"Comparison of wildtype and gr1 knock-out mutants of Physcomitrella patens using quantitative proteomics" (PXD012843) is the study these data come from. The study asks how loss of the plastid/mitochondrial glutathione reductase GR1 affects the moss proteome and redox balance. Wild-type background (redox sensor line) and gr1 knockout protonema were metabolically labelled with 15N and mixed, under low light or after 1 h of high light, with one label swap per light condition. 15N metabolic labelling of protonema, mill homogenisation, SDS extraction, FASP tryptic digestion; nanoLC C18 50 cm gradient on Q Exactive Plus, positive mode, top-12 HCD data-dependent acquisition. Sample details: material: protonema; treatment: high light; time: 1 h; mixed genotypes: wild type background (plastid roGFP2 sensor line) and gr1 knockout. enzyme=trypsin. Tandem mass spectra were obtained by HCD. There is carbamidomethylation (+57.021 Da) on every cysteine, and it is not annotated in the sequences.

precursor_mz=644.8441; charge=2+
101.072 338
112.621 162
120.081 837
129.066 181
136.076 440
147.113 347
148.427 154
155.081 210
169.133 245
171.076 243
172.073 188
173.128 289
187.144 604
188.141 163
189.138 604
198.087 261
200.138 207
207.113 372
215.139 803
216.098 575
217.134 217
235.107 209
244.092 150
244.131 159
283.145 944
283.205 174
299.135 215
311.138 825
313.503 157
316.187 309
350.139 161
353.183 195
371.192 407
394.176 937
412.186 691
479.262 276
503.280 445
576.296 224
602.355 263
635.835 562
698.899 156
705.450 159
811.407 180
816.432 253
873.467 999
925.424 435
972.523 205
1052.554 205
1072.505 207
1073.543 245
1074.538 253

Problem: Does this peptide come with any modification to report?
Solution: None.

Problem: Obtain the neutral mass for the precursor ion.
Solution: From (m/z − 1.00728) × 2 we get 1287.674 Da.

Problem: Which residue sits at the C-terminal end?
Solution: The residue is lysine (K).

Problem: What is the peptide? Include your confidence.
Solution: QSTVGDVVNELK 0.99

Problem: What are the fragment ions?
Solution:
147.113  y1
503.280  y4
602.355  y5
816.432  y7
873.467  y8
972.523  y9
216.098  b2
198.087  b2-H2O
299.135  b3-H2O
101.072  a1
635.835  precursor-H2O++
371.192  internal-VGDV

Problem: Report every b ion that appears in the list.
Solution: b2.